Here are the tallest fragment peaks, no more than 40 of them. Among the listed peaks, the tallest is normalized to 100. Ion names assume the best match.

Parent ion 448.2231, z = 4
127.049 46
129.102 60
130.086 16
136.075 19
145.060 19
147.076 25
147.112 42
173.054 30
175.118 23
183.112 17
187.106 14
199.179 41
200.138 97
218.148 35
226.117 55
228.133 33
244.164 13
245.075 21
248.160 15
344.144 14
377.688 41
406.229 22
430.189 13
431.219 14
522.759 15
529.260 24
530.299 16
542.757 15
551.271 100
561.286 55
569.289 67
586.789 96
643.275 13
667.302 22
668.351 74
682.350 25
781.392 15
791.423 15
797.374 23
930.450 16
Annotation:
y1	147.112
y8	930.450
b2	187.106
y1-H2O	129.102
y1-NH3	130.086
b11-NH3(2+)	586.789
Leading candidate: VSSSEELKLESHTSEK, 0.60; anything else, 0.40
Observed mass: 1788.863 Da

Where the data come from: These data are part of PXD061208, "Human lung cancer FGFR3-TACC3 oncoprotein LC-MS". In terms of species, the sample is from Homo sapiens. Sample conditions: strain: A549; material: cell lysate immunoprecipitate; genotype: FGFR3 overexpression; extract: anti-FLAG immunoprecipitation. Digested with trypsin. Recorded with HCD fragmentation (instrument: Orbitrap Exploris 480).